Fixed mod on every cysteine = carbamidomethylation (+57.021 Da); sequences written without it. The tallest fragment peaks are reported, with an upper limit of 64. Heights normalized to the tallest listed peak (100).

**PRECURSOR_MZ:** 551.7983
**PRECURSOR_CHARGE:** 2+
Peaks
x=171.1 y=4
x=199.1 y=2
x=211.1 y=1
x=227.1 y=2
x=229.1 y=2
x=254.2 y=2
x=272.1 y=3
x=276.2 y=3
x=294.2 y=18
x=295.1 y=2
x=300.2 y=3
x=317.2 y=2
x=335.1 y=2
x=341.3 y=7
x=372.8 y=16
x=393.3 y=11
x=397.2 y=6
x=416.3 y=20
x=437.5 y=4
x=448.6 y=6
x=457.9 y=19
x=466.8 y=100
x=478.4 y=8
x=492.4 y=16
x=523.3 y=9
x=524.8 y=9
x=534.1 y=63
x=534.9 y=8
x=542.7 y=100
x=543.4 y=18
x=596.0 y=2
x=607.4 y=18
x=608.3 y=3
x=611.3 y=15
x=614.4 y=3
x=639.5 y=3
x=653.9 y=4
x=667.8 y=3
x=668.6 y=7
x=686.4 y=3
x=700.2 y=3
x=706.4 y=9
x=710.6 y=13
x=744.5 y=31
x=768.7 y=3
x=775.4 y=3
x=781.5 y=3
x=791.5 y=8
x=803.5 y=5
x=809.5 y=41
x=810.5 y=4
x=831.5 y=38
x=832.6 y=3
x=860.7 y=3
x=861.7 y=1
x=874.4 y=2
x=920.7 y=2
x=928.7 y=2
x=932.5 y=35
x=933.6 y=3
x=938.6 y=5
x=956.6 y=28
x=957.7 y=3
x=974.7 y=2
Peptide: GLTSHDVVFK
P(correct): 0.99
Modified residues: none
Formula: C50H79N13O15
Theoretical neutral mass: 1101.5819 Da
Share of listed intensity explained: 75%
Bonds covered: 9 of 9
Taxon: Staphylococcus aureus
Order not shown by the fragments: none
Peak annotations:
b2 171.1
b3-H2O 254.2
b3 272.1
y2-H2O 276.2
y2 294.2
b4-H2O 341.3
y6^2 372.8
y3 393.3
y7^2 416.3
y8-H2O^2 457.9
y8^2 466.8
b5-H2O 478.4
y4 492.4
y9^2 523.3
prec-H2O^2 542.7
y5 607.4
y5 isotope 608.3
b6 611.3
b7 710.6
y6 744.5
b8-H2O 791.5
b8 809.5
b8 isotope 810.5
y7 831.5
y7 isotope 832.6
y8 932.5
y8 isotope 933.6
b9-H2O 938.6
b9 956.6
b9 isotope 957.7

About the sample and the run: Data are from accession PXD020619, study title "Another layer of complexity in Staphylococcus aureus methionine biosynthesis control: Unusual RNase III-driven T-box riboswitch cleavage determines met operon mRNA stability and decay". Material from Staphylococcus aureus subsp. aureus str. Newman was analysed. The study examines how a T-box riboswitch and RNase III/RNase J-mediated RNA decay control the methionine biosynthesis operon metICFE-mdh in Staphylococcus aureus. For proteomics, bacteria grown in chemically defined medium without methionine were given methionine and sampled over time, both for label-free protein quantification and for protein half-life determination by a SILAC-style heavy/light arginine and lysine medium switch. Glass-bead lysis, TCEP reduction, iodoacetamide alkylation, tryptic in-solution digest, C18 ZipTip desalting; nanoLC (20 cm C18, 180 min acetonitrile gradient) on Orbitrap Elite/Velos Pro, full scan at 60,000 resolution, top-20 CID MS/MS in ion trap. Experimental condition: strain: Newman; material: cells; medium: chemically defined medium without methionine; treatment: methionine addition after methionine deprivation; dose: 10 mM methionine. Cleaved with trypsin. Low-resolution MS/MS; allow 0.5 m/z on fragment masses.